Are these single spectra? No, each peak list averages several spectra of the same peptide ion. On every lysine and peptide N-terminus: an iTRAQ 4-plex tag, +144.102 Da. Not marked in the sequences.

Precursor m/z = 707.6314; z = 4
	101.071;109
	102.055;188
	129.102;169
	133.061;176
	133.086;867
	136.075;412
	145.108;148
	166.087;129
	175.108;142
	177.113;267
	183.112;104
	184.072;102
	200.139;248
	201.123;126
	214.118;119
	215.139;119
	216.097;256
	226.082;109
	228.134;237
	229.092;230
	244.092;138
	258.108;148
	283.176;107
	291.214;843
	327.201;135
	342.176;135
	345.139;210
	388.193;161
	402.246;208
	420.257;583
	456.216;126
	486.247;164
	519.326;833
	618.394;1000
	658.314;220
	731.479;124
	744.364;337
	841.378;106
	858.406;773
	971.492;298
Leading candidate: ENLNENISQEIVNINNNIVVEK
Conf.: fairly high, 90%
Lower-ranked matches: nothing close
Formula: C115[13C]6H203N33[15N]2O42
Intensity explained: 74%
Backbone bonds with an ion: 9 of 21
Order not fixed by the main ion series: E1-N2, L3-E5, S8-N17
Labelled peaks: {"y4": 618.394, "y1": 291.214, "y3": 519.326, "b6": 858.406, "y2": 420.257, "b5": 744.364, "b7": 971.492, "int(SQ)": 216.097, "int(NL-CO)": 200.139, "int(NL)": 228.134, "int(NN)": 229.092, "int(SQE)": 345.139, "y2-H2O": 402.246, "imm(E)": 102.055, "b2": 388.193, "cleaved tag": 145.108, "int(QE)": 258.108, "int(NE)": 244.092, "int(IVN)": 327.201, "int(NLN)": 342.176, "int(IS)": 201.123, "int(NINN)": 456.216, "y5": 731.479, "int(VN)": 214.118, "int(NE-H2O)": 226.082, "imm(Q)": 101.071, "b6-NH3": 841.378, "int(IS-H2O)": 183.112}

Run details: Species sampled: Plasmodium falciparum. Fragment ions were generated by HCD.